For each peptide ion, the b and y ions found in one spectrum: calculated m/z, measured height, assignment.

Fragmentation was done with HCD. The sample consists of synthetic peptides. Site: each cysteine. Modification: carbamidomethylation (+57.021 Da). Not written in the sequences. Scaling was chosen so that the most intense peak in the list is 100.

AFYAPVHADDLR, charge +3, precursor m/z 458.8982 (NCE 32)
175.119:9 "y1"
219.113:18 "b2"
288.203:100 "y2"
363.680:70 "y6^2"
382.176:2 "b3"
403.230:10 "y3"
413.214:10 "y7^2"
461.741:74 "y8^2"
497.259:32 "y9^2"
518.257:8 "y4"
578.791:10 "y10^2"
589.294:36 "y5"
652.325:1 "y11^2"
726.353:51 "y6"
825.421:16 "y7"
922.474:30 "y8"
993.511:3 "y9"

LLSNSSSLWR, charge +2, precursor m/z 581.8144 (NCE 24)
175.119:3 "y1"
227.175:39 "b2"
314.207:6 "b3"
361.198:6 "y2"
425.214:1 "y7^2"
428.250:2 "b4"
468.730:6 "y8^2"
474.282:3 "y3"
515.282:3 "b5"
525.272:7 "y9^2"
561.314:7 "y4"
602.314:1 "b6"
648.346:13 "y5"
689.346:1 "b7"
735.378:15 "y6"
802.430:1 "b8"
849.421:14 "y7"
936.453:100 "y8"
988.510:1 "b9"
1049.537:5 "y9"

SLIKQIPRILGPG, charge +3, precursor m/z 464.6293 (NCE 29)
173.092:37 "y2"
201.123:13 "b2"
230.114:11 "y3"
314.207:4 "b3"
355.221:1 "y7^2"
442.302:2 "b4"
468.803:17 "b8^2"
525.345:13 "b9^2"
539.840:2 "y10^2"
570.361:8 "b5"
581.887:11 "b10^2"
610.398:100 "b11^2"
612.383:1 "y6"
683.445:3 "b6"
709.436:13 "y7"

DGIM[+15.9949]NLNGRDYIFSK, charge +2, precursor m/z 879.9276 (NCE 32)
147.113:42 "y1"
234.145:100 "y2"
286.140:31 "b3"
381.213:83 "y3"
494.297:16 "y4"
551.751:13 "b10^2"
633.283:18 "b11^2"
657.361:16 "y5"
737.361:27 "y12^2"
822.414:31 "y14^2"
1099.553:43 "y9"
1102.495:26 "b10"
1212.637:14 "y10"
1265.558:29 "b11"
1326.680:21 "y11"
1378.642:35 "b12"
1525.710:17 "b13"

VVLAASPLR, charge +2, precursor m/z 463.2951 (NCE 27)
175.119:2 "y1"
199.144:79 "b2"
236.648:1 "y4^2"
272.166:1 "y5^2"
288.203:1 "y2"
307.685:1 "y6^2"
312.228:17 "b3"
364.227:10 "y7^2"
383.265:5 "b4"
385.256:8 "y3"
413.761:1 "y8^2"
454.302:1 "b5"
472.288:20 "y4"
541.334:1 "b6"
543.325:53 "y5"
614.362:62 "y6"
727.446:100 "y7"
826.515:4 "y8"

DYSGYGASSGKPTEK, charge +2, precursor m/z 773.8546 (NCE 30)
147.113:11 "y1"
276.155:9 "y2"
279.098:44 "b2"
366.130:13 "b3"
377.203:6 "y3"
417.222:3 "y8^2"
423.151:21 "b4"
452.740:3 "y9^2"
474.256:77 "y4"
481.251:15 "y10^2"
562.783:19 "y11^2"
586.214:8 "b5"
591.293:32 "y12^2"
602.351:6 "y5"
634.810:68 "y13^2"
643.236:7 "b6"
714.273:9 "b7"
716.341:15 "y14^2"
746.404:24 "y7"
801.305:3 "b8"
833.436:52 "y8"
904.473:25 "y9"
961.495:100 "y10"
1073.453:2 "b11"
1124.558:18 "y11"
1170.506:2 "b12"
1181.580:28 "y12"
1268.612:26 "y13"
1400.596:3 "b14"

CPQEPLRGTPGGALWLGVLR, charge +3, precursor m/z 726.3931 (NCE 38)
175.119:100 "y1"
288.203:13 "y2"
386.149:6 "b3"
387.271:5 "y3"
444.293:71 "y4"
557.377:54 "y5"
726.925:5 "y14^2"
743.456:45 "y6"
856.540:14 "y7"
927.577:8 "y8"
984.599:8 "y9"
1041.620:7 "y10"
1138.673:20 "y11"

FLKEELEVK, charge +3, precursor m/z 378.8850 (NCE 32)
147.113:91 "y1"
244.658:1 "y4^2"
246.181:100 "y2"
261.160:7 "b2"
309.179:2 "y5^2"
324.174:2 "b5^2"
375.224:22 "y3"
389.255:5 "b3"
437.748:42 "y7^2"
488.308:27 "y4"
494.290:10 "y8^2"
518.297:14 "b4"
617.350:26 "y5"
647.340:15 "b5"
746.393:87 "y6"
760.424:3 "b6"
874.488:19 "y7"